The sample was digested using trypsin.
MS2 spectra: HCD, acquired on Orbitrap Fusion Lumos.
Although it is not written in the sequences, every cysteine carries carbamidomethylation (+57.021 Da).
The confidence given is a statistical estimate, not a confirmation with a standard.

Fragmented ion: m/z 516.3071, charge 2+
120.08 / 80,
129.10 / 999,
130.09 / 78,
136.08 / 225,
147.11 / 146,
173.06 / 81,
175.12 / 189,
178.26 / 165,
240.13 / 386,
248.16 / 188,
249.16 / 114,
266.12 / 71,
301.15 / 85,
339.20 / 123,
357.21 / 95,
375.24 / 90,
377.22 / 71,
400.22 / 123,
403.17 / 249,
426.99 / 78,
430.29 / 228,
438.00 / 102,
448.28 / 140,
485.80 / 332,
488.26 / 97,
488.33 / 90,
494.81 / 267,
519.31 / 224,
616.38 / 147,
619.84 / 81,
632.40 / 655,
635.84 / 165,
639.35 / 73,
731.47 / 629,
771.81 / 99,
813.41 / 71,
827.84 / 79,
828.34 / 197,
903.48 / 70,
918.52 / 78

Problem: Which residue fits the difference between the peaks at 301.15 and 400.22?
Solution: The peaks are 99.07 apart, matching valine (V) with residue mass 99.07.

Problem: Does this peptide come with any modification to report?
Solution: Yes, record carbamylation on the N-terminus.

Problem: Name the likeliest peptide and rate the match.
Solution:
1. [+43.0058]-EKVLATVTK: 0.85
2. none of these: 0.15

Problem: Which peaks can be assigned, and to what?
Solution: 129.10 -> y1-18; 130.09 -> y1-17; 147.11 -> y1; 173.06 -> b1; 248.16 -> y2; 301.15 -> b2; 400.22 -> b3; 430.29 -> y8^2; 448.28 -> y4; 519.31 -> y5; 632.40 -> y6; 731.47 -> y7

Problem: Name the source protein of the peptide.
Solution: Large ribosomal subunit protein eL6 (Rpl6, P47911), residues 94 to 102.